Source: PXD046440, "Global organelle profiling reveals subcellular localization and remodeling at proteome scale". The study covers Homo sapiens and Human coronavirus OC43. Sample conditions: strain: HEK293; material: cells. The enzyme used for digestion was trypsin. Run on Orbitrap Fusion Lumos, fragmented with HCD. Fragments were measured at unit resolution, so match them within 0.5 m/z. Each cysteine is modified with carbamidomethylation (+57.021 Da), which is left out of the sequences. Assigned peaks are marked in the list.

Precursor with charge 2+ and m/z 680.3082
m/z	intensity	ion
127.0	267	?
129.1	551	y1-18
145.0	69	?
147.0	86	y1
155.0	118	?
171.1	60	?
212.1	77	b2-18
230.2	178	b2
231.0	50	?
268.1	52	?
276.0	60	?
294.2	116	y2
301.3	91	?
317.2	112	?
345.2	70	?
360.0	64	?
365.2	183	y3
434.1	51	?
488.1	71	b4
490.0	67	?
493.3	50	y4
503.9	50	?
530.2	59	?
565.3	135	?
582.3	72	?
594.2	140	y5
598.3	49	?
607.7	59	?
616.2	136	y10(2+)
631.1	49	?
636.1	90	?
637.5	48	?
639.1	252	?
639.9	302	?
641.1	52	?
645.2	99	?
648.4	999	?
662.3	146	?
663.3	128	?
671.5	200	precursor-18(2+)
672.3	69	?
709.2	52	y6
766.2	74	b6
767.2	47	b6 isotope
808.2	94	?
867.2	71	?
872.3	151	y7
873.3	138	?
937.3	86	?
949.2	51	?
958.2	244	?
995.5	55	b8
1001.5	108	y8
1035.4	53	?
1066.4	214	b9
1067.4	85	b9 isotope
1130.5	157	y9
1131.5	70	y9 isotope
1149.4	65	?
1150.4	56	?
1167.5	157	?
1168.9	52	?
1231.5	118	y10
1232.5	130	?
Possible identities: {"KTEEYDTQAM(+15.99)K": "99%"}
PTMs: oxidation on M10
Monoisotopic mass: 1358.6024 Da
Share of listed intensity explained: 37%
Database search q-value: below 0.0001
Species: Homo sapiens
Observed mass: 1358.602 Da